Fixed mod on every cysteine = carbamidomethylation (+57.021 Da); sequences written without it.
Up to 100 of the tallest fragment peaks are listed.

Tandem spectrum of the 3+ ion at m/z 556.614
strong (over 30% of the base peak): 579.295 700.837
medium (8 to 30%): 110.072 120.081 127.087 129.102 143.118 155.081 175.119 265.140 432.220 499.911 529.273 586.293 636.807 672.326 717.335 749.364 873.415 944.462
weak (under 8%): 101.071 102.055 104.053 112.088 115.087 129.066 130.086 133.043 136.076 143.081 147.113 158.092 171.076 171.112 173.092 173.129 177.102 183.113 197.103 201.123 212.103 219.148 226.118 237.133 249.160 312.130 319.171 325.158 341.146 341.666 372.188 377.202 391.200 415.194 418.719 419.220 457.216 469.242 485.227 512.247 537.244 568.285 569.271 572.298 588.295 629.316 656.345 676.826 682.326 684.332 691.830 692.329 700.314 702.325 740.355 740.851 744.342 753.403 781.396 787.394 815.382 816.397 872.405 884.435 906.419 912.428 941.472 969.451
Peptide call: GLPGADGRAGVMGPP(+15.99)GSR 98%
Theoretical neutral mass: 1666.8209 Da | Intensity explained: 75% | Protein match: Collagen alpha-2(I) chain (COL1A2, P08123) | Protein positions: 406-423 | Observed mass: 1666.820 Da | Order taken from the database: G1-L2, G7-R8, G16-S17
Explained peaks:
- 175.12: y1+
- 319.17: y3+
- 432.22: y4+
- 529.27: y5+
- 265.14: y5++
- 586.29: y6+
- 717.34: y7+
- 816.40: y8+
- 873.42: y9+
- 944.46: y10+
- 579.30: y12++
- 636.81: y13++
- 672.33: y14++
- 700.84: y15++
- 749.36: y16++
- 499.91: y16+++
- 171.11: b2+
- 158.09: y1-NH3+
- 415.19: y4-NH3+
- 512.25: y5-NH3+
- 568.29: y6-H2O+
- 569.27: y6-NH3+
- 700.31: y7-NH3+
- 691.83: y15-H2O++
- 692.33: y15-NH3++
- 740.36: y16-H2O++
- 740.85: y16-NH3++
- 143.12: a2+
- 101.07: internal-GA-CO
- 127.09: internal-PG-CO
- 129.07: internal-GA
- 143.08: internal-P(+15.99)G-CO
- 155.08: internal-PG
- 171.08: internal-P(+15.99)G
- 226.12: internal-PGA
- 341.15: internal-PGAD
- 104.05: imm M
- 112.09: imm R-NH3

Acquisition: Sample organism: Homo sapiens. Sample conditions: strain: normal human dermal fibroblasts (primary); material: cell culture supernatant (secreted proteins); treatment: untreated control; method: label-free DDA, Q Exactive. Digested with trypsin. Fragmentation: HCD.